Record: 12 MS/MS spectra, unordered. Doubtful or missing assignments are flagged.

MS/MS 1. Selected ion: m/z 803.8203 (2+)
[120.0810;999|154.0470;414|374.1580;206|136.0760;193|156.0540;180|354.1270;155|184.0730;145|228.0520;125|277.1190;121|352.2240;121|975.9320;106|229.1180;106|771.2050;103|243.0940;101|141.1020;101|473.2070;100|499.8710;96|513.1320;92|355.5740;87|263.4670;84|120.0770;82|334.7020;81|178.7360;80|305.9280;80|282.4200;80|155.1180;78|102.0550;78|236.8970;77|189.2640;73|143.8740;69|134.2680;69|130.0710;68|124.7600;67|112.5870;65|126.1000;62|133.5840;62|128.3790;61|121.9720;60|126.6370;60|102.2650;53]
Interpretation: no peptide assigned

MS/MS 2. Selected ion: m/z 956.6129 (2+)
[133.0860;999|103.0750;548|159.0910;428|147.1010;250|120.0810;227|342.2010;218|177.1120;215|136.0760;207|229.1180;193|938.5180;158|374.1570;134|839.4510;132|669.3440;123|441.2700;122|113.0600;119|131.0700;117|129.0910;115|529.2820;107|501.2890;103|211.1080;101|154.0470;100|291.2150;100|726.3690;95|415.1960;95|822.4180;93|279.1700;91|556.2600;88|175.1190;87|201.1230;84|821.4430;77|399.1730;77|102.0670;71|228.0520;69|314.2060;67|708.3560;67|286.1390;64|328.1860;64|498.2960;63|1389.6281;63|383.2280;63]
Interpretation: not identified

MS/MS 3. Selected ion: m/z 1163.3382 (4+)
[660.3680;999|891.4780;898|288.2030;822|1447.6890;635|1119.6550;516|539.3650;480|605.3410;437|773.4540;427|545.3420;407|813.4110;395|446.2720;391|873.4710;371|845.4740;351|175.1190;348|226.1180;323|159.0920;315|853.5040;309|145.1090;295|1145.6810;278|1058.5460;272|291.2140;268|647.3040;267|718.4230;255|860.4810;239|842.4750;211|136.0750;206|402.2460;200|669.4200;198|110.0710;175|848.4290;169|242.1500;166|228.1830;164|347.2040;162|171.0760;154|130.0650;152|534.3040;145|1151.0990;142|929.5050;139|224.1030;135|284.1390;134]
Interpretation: none found

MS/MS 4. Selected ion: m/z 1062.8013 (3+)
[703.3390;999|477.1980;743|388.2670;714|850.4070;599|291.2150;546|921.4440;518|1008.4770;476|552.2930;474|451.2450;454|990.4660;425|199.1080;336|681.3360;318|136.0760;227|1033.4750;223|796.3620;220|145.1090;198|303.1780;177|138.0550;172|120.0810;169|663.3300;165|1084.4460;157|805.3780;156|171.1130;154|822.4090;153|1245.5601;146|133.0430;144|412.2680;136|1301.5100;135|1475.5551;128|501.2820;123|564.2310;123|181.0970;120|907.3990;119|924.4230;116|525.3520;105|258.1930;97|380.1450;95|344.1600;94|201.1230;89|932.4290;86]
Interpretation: no reliable match

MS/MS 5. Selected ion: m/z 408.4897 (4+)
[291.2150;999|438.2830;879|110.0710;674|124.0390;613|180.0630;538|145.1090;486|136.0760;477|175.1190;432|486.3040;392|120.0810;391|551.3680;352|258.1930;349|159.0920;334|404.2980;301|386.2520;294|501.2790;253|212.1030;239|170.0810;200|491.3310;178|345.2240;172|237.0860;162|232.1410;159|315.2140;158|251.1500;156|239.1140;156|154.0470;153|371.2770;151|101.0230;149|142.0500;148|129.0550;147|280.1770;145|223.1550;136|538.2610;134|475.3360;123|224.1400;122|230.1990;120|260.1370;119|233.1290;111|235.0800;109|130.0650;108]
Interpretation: none found

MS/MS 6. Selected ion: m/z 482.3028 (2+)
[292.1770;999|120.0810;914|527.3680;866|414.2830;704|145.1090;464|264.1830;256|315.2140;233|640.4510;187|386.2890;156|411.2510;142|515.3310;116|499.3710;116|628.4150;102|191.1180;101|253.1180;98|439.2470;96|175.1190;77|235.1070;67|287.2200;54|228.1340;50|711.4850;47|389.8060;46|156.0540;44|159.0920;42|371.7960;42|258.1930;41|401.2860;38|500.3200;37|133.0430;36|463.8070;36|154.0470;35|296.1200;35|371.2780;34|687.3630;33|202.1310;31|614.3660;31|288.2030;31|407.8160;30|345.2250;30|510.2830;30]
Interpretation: no peptide assigned

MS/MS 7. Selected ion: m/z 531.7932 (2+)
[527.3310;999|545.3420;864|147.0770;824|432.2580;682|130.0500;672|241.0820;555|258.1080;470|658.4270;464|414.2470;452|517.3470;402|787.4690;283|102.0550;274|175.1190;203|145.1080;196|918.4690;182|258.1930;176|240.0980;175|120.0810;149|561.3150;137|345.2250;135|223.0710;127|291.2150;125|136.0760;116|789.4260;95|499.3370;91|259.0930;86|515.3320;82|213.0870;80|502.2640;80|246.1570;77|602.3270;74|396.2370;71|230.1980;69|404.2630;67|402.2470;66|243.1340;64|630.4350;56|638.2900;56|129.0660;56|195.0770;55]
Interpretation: [+144.1021]-ELDSWLR - outside chance; or [+144.1021]-LSNNMLAR - outside chance
More than one sequence is compatible with the scan.
Peak identities for the leading candidate:
102.0550,Imm-E
175.1190,y(1)+
145.1080,cleaved tag
561.3150,y(4)+
789.4260,y(6)+
502.2640,b(3)+
246.1570,a(1)+

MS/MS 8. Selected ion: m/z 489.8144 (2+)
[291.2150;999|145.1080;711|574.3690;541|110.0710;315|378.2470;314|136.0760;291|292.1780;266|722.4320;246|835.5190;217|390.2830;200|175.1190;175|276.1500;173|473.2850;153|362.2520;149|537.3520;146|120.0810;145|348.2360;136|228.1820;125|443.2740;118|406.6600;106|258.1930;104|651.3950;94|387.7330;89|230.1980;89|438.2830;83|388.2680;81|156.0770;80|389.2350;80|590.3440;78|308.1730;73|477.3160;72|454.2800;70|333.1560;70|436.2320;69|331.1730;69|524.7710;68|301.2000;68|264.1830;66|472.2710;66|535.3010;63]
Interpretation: no confident match

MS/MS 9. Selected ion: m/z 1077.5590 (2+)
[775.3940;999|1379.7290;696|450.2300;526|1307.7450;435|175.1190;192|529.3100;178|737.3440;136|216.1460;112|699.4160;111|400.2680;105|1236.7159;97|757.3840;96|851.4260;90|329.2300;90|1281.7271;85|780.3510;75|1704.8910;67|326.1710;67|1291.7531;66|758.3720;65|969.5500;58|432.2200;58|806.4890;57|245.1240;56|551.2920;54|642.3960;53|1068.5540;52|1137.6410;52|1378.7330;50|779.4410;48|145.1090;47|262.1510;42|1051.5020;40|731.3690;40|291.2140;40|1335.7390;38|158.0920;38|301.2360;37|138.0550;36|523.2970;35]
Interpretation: unassigned

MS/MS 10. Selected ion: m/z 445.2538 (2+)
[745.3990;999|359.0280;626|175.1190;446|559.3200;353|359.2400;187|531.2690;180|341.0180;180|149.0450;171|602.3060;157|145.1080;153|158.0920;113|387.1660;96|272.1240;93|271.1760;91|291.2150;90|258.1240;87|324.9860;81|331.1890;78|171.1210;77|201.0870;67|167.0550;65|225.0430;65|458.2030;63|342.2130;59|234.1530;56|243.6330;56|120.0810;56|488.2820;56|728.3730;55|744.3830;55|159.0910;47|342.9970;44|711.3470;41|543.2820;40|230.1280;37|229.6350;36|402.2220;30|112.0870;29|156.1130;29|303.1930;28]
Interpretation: [+144.1021]-M[+15.9949]AAPALR - outside chance
Peak identities:
175.1190,y(1)+
359.2400,y(3)+
531.2690,b(4)+
602.3060,b(5)+
145.1080,cleaved tag
158.0920,y(1)-NH3+
271.1760,y(2)-NH3+
342.2130,y(3)-NH3+
112.0870,Imm-R-NH3

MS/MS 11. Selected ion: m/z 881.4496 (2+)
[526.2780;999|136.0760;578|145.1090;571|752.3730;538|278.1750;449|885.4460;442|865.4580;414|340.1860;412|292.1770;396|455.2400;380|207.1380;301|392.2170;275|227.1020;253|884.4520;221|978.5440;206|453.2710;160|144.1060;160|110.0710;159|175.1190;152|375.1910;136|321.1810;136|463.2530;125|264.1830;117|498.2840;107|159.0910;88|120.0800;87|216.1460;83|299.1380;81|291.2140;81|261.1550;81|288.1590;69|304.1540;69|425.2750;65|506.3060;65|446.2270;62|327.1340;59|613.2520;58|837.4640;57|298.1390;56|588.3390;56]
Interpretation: no reliable match

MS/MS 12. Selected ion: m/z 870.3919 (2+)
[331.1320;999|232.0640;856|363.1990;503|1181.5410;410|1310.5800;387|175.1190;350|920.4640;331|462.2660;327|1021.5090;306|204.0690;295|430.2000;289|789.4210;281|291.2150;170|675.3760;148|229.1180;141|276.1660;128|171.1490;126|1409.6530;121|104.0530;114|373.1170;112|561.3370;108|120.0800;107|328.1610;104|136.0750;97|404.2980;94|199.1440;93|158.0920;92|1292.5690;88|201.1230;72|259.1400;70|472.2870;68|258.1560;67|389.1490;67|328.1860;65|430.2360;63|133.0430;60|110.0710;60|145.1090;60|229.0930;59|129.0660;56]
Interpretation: none found

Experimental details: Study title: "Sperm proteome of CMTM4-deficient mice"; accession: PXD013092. Taxon: Mus musculus. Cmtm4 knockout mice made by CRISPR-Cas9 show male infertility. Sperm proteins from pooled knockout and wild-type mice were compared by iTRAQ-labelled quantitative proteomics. Sample conditions: material: sperm; itraq mix: Cmtm4 knockout and wild type. The digest was prepared with trypsin. Recorded on Q Exactive.